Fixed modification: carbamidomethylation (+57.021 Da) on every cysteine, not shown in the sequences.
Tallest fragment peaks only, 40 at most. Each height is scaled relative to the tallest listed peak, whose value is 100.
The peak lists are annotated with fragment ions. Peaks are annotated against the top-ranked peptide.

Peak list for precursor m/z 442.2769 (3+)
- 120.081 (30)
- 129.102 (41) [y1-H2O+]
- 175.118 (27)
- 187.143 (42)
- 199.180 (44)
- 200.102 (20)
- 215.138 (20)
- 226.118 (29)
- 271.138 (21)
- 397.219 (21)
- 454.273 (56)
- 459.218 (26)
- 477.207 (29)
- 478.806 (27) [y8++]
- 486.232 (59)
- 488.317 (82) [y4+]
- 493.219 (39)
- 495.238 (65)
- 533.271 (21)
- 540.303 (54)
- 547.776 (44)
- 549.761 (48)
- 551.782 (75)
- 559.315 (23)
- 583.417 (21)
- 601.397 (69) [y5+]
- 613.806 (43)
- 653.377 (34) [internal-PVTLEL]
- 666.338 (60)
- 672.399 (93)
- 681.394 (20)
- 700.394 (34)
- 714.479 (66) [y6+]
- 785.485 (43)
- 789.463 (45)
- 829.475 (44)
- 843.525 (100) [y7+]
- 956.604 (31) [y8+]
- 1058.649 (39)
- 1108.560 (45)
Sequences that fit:
1) APVTLELINKVK	good, 90%
Theoretical neutral mass: 1323.8126 Da; Precursor mass error: -2.8 ppm; Backbone bonds with an ion: 5 of 11; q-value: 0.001; From protein: Peroxisomal biogenesis factor 11 (PPAR00522_LOCUS13020, A0A7S0YFR0); Neutral mass: 1323.809 Da; Residues whose order the peaks leave open: A1-T4, N9-K12

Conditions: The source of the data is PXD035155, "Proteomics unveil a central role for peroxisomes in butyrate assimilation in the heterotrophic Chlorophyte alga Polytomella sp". Organism(s): Polytomella sp. SAG 198.80. Experimental condition: strain: SAG 198.80; material: cells; medium: HBP medium with butyrate (1 gC/L); time: exponential growth phase. Protease used: trypsin. What were the spectra measured on? Q Exactive HF.